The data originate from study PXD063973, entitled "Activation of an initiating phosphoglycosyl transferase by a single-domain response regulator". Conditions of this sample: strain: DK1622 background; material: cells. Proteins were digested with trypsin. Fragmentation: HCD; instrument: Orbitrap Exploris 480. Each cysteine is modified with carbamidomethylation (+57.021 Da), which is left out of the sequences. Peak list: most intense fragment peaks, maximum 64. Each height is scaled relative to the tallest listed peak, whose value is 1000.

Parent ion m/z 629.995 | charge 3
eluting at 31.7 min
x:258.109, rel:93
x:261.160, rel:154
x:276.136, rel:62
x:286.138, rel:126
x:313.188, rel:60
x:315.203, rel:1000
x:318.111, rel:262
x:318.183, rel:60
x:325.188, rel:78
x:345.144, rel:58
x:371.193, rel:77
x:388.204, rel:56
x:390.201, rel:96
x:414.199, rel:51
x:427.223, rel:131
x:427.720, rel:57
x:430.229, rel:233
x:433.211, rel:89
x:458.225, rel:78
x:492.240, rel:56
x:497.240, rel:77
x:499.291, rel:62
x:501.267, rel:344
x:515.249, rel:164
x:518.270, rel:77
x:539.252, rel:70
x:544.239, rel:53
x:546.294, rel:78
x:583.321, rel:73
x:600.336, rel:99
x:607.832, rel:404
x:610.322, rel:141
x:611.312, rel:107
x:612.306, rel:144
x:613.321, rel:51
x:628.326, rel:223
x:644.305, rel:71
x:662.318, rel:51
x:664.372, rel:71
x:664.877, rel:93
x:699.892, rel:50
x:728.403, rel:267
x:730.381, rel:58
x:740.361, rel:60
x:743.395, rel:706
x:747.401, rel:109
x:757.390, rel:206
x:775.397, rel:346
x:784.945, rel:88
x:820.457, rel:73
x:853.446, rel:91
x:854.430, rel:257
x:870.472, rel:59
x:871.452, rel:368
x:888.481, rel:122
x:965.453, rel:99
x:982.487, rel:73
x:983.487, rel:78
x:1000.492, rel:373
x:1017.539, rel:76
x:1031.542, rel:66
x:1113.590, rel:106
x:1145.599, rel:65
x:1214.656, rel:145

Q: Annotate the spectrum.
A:
258.109: int. EQ
261.160: int. IF
286.138: int. DGI
315.203: y3
318.183: int. GIF
325.188: b3-H2O
371.193: int. LEQ
390.201: int. FLE
414.199: int. QDGI
427.223: y8-H2O++
427.720: y8-NH3++
430.229: y4
433.211: int. DGIF
458.225: b4
492.240: y9-NH3++
497.240: b5-H2O
501.267: y5
515.249: b5
600.336: a6
610.322: b6-H2O
612.306: y6-H2O
628.326: b6
743.395: y7
747.401: a7
757.390: b7-H2O
775.397: b7
853.446: y8-H2O
854.430: y8-NH3
870.472: b8-H2O
871.452: y8
888.481: b8
982.487: y9-H2O
983.487: y9-H2O isotope
1000.492: y9
1113.590: y10

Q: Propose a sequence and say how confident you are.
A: ITQDGIFLEQLEADPAK (prob. 99%)

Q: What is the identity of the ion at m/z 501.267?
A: The ion at m/z 501.267 is y5, corresponding to the last 5 residues (ADPAK), charge 1+.

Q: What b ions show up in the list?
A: b4, b5, b6, b7 and b8.

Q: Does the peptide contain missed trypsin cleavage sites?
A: The peptide contains none.